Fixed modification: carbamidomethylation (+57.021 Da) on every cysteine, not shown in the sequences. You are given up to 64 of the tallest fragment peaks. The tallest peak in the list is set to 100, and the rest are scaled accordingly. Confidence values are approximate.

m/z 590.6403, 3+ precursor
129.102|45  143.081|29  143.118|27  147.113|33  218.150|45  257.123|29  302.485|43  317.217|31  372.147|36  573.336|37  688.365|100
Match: LAEAQDAAAAAVDGGAAVAK
Certainty: highly likely, 90%
Other possibilities: none found
Elemental formula: C74H124N22O28; Calculated mass: 1768.8955 Da; Error: +2.0 ppm; Share of listed intensity explained: 77%; Bond coverage: 5 of 19
Annotated peaks:
129.102|45[y(1)-H2O]  143.081|29[internal AA]  143.118|27[unassigned]  147.113|33[y(1)]  218.150|45[y(2)]  257.123|29[internal GGAA]  302.485|43[unassigned]  317.217|31[y(3)]  372.147|36[unassigned]  573.336|37[y(7)]  688.365|100[y(8)]

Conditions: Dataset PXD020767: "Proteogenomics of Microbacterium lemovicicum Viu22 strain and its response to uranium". The sample derives from Microbacterium sp. LEw-1055. Conditions of this sample: strain: Viu22. Protease: trypsin. The spectra were recorded on Q Exactive HF.